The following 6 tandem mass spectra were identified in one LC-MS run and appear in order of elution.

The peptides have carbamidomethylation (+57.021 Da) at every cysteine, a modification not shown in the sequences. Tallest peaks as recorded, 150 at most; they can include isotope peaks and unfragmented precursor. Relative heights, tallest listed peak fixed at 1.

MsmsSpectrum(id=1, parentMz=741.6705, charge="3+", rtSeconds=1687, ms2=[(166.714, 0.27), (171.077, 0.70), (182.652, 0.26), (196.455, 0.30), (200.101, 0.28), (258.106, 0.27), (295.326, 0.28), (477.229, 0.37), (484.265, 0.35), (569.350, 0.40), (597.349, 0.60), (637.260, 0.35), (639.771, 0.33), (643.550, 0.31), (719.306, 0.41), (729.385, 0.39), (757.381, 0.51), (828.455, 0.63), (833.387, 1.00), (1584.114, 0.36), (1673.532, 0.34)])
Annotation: 477.23 y5; 637.26 y6 +C; 833.39 y8 +PV; 484.27 b5; 597.35 b6 +L; 757.38 b7 +C; 719.31 y7-NH3; 569.35 a6; 729.39 a7
Best hit: RAQAGLCVCASSEPVCGSDAK
P(correct): 0.90
Share of listed intensity explained: 50%
Backbone bonds with an ion: 6 of 20
Protein: Serine protease HTRA1 (Htra1, Q9QZK5)
Position in protein: 104-124
Measured neutral mass: 2221.990 Da

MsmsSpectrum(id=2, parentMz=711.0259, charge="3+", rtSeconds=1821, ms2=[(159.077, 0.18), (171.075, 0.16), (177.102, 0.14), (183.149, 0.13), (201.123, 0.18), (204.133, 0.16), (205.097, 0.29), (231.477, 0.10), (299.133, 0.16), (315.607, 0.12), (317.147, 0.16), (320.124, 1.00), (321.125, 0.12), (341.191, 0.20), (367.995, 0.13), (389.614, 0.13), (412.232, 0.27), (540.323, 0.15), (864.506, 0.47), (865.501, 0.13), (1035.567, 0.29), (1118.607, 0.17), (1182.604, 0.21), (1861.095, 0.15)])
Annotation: 204.13 y2 +GK; 341.19 y3 +H; 412.23 y4 +A; 540.32 y5 +K; 864.51 y8 +PQV; 1035.57 y10 +GN; 1182.60 y11 +M(ox); 205.10 b2 +FG; 320.12 b3 +D; 1118.61 y11-CH4SO; 177.10 a2; 159.08 int SA; 201.12 int LS; 317.15 int SASA; 321.13 b3 iso1
Best hit: FGDLSSASAIM(ox)GNPQVKAHGK
P(correct): 0.90
Share of listed intensity explained: 77%
Backbone bonds with an ion: 9 of 20
Protein: Hemoglobin subunit beta-2 (P11517)
Position in protein: 46-66
Measured neutral mass: 2130.056 Da

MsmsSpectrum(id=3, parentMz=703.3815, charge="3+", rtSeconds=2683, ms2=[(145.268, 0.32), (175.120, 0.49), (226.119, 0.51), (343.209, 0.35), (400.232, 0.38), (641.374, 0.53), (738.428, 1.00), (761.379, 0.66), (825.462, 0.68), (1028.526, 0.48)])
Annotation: 175.12 y1 +R; 343.21 y3 +PA; 400.23 y4 +G; 641.37 y7 +GAL; 738.43 y8 +P; 825.46 y9 +S; 226.12 int PGA
Best hit: GLYLSGNHITQVSPGALGPAR
P(correct): 0.90
Share of listed intensity explained: 73%
Backbone bonds with an ion: 6 of 20
Protein: Chondroadherin-like protein (Chadl, F1LVK3)
Position in protein: 537-557
Measured neutral mass: 2107.123 Da

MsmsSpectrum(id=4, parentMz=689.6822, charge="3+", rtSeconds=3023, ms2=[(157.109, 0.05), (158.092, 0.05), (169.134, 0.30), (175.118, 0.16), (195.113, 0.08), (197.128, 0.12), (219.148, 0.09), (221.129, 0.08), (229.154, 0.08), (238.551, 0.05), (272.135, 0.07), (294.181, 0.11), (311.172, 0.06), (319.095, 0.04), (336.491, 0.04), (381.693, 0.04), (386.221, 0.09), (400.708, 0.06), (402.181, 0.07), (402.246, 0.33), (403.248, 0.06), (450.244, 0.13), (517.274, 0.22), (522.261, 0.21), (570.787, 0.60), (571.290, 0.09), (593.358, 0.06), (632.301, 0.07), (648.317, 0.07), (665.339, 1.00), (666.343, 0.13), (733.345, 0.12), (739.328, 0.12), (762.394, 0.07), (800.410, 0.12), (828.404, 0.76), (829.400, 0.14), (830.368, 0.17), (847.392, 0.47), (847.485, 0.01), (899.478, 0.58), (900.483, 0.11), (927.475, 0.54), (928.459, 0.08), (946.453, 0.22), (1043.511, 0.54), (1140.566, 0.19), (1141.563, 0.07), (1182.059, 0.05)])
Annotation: 175.12 y1 +R; 402.25 y3 +LN; 517.27 y4 +D; 632.30 y5 +D; 733.35 y6 +T; 847.39 y7 +N; 946.45 y8 +V; 1043.51 y9 +P; 522.26 y9++; 1140.57 y10 +P; 570.79 y10++; 665.34 b5; 828.40 b6 +Y; 927.48 b7 +V; 157.11 y1-H2O; 158.09 y1-NH3; 272.14 y2-NH3; 830.37 y7-NH3; 386.22 b3-NH3; 648.32 b5-NH3; 219.15 a2; 800.41 a6; 899.48 a7; 169.13 int VP-CO; 195.11 int PP; 197.13 int VP; 294.18 int VPP; 311.17 int PVN; 403.25 int VRF; 571.29 y10++ iso1; 666.34 b5 iso1; 900.48 a7 iso1; 1141.56 y10 iso1
Best hit: FVRFDYVPPVNTDDLNR
P(correct): 0.99
Share of listed intensity explained: 88%
Backbone bonds with an ion: 11 of 16
Protein: Thrombospondin-2 (Thbs2, D4A2G6)
Position in protein: 57-73
Measured neutral mass: 2066.025 Da

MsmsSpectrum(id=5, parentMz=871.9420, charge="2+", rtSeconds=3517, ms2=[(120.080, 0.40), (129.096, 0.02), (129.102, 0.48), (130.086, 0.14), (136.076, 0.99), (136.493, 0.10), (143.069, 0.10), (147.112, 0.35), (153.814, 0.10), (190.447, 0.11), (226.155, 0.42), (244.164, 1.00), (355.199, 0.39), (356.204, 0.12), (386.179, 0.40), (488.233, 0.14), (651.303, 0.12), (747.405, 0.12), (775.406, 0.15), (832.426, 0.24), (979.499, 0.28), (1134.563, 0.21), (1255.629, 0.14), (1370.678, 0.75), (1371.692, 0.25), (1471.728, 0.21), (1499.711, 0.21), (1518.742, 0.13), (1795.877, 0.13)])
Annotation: 147.11 y1 +K; 244.16 y2 +P; 488.23 y4 +DE; 651.30 y5 +Y; 386.18 b3 +RND; 775.41 b6 +YLL; 832.43 b7 +G; 979.50 b8 +F; 1255.63 b10 +LY; 1370.68 b11 +D; 1499.71 b12 +E; 129.10 y1-H2O; 130.09 y1-NH3; 226.16 y2-H2O; 355.20 y3-H2O; 120.08 immonium F; 136.08 immonium Y; 356.20 y3-H2O iso1; 1371.69 b11 iso1
Best hit: RNDYLLGFLYDEPK
P(correct): 0.99
Share of listed intensity explained: 85%
Backbone bonds with an ion: 9 of 13
Protein: Secreted phosphoprotein 24 (Spp2, Q62740)
Position in protein: 153-166
Measured neutral mass: 1741.869 Da

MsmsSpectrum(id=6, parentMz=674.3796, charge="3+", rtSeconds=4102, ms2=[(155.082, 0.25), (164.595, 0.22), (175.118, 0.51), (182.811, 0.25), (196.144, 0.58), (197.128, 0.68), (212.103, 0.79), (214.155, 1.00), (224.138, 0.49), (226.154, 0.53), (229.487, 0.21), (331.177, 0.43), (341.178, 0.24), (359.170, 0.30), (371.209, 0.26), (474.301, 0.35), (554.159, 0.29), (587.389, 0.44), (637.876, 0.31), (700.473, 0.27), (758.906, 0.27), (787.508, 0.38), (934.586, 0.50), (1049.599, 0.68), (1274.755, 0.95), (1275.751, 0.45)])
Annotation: 175.12 y1 +R; 474.30 y4 +TVV; 587.39 y5 +L; 700.47 y6 +L; 787.51 y7 +S; 934.59 y8 +F; 1049.60 y9 +D; 1274.76 y11 +PK; 637.88 y11++; 224.14 b2-H2O; 371.21 b3-H2O; 214.16 a2; 155.08 int PG; 212.10 int PGG; 226.15 int PK; 359.17 int FPGG; 1275.75 y11 iso1
Best hit: QLFPGGFPKDFSLLTVVR
P(correct): 0.90
Share of listed intensity explained: 73%
Backbone bonds with an ion: 8 of 17
Protein: Collagen type XI alpha 2 chain (Col11a2, A0ABK0M6S3)
Position in protein: 211-228
Measured neutral mass: 2020.117 Da

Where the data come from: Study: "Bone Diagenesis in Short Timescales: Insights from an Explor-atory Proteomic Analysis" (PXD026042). The sample was sourced from Rattus rattus. Experimental condition: material: limb bone; extract: acid-insoluble guanidine hydrochloride extract. Digest: trypsin. Instrument of acquisition: Q Exactive HF.